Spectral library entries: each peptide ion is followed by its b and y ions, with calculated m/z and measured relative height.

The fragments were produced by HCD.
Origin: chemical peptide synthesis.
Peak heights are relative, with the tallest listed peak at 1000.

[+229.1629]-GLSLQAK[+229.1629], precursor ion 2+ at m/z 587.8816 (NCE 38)
(287.192,510) b1
(376.276,1000) y1
(400.276,730) b2
(447.313,670) y2
(487.308,630) b3
(575.371,520) y3
(600.392,500) b4
(688.456,240) y4
(728.450,550) b5
(775.488,510) y5
(799.488,270) b6
(888.572,120) y6

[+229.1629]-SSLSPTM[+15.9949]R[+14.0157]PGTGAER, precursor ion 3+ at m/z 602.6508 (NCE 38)
(175.119,840) y1
(317.202,150) b1
(344.175,170) y7 2+
(404.234,180) b2
(429.233,110) y8 2+
(432.220,130) y4
(517.318,320) b3
(533.268,60) y5
(560.305,70) b8 2+
(590.289,160) y6
(604.350,830) b4
(645.317,40) y12 2+
(687.342,1000) y7
(716.377,50) b12 2+
(745.375,60) y14 2+
(751.895,50) b13 2+
(802.451,210) b6
(816.417,150) b14 2+

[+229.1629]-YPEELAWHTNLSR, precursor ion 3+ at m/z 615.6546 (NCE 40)
(175.119,260) y1
(262.151,70) y2
(364.196,130) y6 2+
(375.235,60) y3
(393.234,760) b1
(457.236,10) y7 2+
(489.278,210) y4
(490.286,80) b2
(590.326,700) y5
(619.329,440) b3
(678.339,30) y11 2+
(678.843,10) b9 2+
(727.385,500) y6
(735.864,10) b10 2+
(748.371,1000) b4
(861.456,420) b5
(913.464,190) y7
(932.493,350) b6
(984.501,130) y8
(1097.585,30) y9
(1118.572,40) b7
(1226.628,20) y10
(1355.670,10) y11
(1356.679,10) b9

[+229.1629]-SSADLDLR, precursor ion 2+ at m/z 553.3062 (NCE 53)
(175.119,900) y1
(288.203,1000) y2
(317.202,120) b1
(404.234,140) b2
(475.271,100) b3
(516.314,40) y4
(590.298,420) b4
(703.382,20) b5
(818.409,30) b6

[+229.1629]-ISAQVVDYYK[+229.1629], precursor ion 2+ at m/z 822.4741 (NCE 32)
(343.254,570) b1
(376.276,530) y1
(430.286,370) b2
(501.323,300) b3
(539.339,350) y2
(629.382,700) b4
(702.402,1000) y3
(728.450,540) b5
(817.429,430) y4
(827.519,290) b6
(916.498,420) y5
(942.546,850) b7
(1015.566,240) y6
(1105.609,210) b8
(1143.625,160) y7
(1214.662,130) y8
(1268.672,140) b9
(1301.694,510) y9

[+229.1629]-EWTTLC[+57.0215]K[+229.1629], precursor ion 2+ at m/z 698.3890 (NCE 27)
(359.213,1000) b1
(376.276,310) y1
(536.306,430) y2
(545.292,390) b2
(646.340,290) b3
(649.390,290) y3
(747.387,220) b4
(750.438,350) y4
(851.486,380) y5
(860.472,190) b5
(1020.502,80) b6
(1037.565,360) y6

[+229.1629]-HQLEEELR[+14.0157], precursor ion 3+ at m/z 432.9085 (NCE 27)
(184.118,90) b1 2+
(189.135,270) y1
(248.147,1000) b2 2+
(302.219,350) y2
(304.690,260) b3 2+
(367.229,930) b1
(369.211,260) b4 2+
(431.261,240) y3
(433.732,100) b5 2+
(495.288,680) b2
(560.304,700) y4
(608.372,100) b3
(689.346,870) y5
(737.414,40) b4
(802.430,210) y6

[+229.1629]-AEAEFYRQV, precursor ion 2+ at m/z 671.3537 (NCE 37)
(118.086,30) y1
(246.145,100) y2
(301.207,300) b1
(402.246,170) y3
(430.250,370) b2
(501.287,240) b3
(548.785,630) b7 2+
(565.309,70) y4
(612.814,120) b8 2+
(630.330,1000) b4
(712.378,230) y5
(777.398,690) b5
(841.420,50) y6
(912.457,260) y7
(940.461,220) b6
(1041.500,130) y8
(1096.562,20) b7

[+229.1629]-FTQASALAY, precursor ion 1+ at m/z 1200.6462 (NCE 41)
(182.081,20) y1
(253.118,10) y2
(377.239,850) b1
(478.286,670) b2
(606.345,1000) b3
(677.382,680) b4
(764.414,670) b5
(835.451,160) b6
(948.535,20) b7

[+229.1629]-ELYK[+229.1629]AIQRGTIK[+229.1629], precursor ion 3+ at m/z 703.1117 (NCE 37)
(359.213,600) b1
(376.276,1000) y1
(402.269,90) y5 2+
(466.298,100) y6 2+
(472.297,340) b2
(489.360,290) y2
(496.813,110) b4 2+
(522.840,90) y7 2+
(532.331,250) b5 2+
(558.359,90) y8 2+
(588.873,160) b6 2+
(590.407,90) y3
(635.360,190) b3
(647.429,590) y4
(652.903,180) b7 2+
(730.953,360) b8 2+
(736.987,190) y9 2+
(809.988,260) b10 2+
(818.519,290) y10 2+
(866.530,360) b11 2+
(875.061,690) y11 2+
(931.589,200) y6
(1115.710,70) y8

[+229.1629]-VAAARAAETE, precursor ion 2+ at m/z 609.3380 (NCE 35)
(148.060,210) y1
(249.108,500) y2
(329.239,650) b1
(349.729,380) b5 2+
(378.151,40) y3
(385.248,80) b6 2+
(400.276,230) b2
(420.766,110) b7 2+
(485.288,1000) b8 2+
(535.811,400) b9 2+
(542.350,170) b4
(676.326,30) y6
(747.363,80) y7
(818.400,150) y8
(889.437,640) y9
(969.568,30) b8

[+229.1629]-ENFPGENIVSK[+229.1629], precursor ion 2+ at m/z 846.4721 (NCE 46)
(359.213,970) b1
(376.276,250) y1
(463.308,380) y2
(473.256,1000) b2
(562.376,190) y3
(620.324,320) b3
(675.460,40) y4
(717.377,30) b4
(774.398,60) b5
(789.503,30) y5
(903.441,70) b6
(975.567,10) y7
(1017.484,100) b7
(1072.620,30) y8